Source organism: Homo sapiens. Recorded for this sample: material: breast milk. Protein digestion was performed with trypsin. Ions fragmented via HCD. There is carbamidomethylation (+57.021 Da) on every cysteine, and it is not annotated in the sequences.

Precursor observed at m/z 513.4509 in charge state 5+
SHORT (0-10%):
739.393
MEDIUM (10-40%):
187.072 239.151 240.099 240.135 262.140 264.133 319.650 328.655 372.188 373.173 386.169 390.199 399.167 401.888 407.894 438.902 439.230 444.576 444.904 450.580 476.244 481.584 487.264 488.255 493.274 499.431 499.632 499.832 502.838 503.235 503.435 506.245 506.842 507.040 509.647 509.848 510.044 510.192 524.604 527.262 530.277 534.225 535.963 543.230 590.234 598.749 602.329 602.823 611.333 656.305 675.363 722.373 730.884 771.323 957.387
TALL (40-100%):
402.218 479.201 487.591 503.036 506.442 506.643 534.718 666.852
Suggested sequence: QKVEKVKHEDQQQGEDEHQDK at M+1
Match probability: 90%
Other possibilities: none
Modifications: none; Molecular formula: C105H168N34O41; Calculated mass: 2561.2106 Da; Bonds covered: 9 of 20; From protein: Beta-casein (CSN2, P05814); Position in protein: 34-54; Protein's organism: Homo sapiens; Observed mass: 2562.218 Da (M+1 peak)
Identified fragments:
GE internal: 187.072
b2-H2O: 239.151
b2-NH3: 240.135
y2: 262.140
y4^2+: 264.133
y5-H2O^2+: 319.650
y5^2+: 328.655
y3-H2O: 372.188
y3-NH3: 373.173
y6^2+: 386.169
y3: 390.199
b10^3+: 407.894
b11^3+: 450.580
y8^2+: 479.201
p-H2O^5+: 509.647
p-NH3^5+: 509.848
p-NH3^5+ M+1: 510.044
HEDQ internal: 510.192
y4: 527.262
y9-H2O^2+: 534.225
y9-NH3^2+: 534.718
y9^2+: 543.230
y10-NH3^2+: 598.749
b10-H2O^2+: 602.329
b10-NH3^2+: 602.823
b10^2+: 611.333
y5: 656.305
b11-NH3^2+: 666.852
b11^2+: 675.363
b12-NH3^2+: 730.884
b12^2+: 739.393
y6: 771.323
y8: 957.387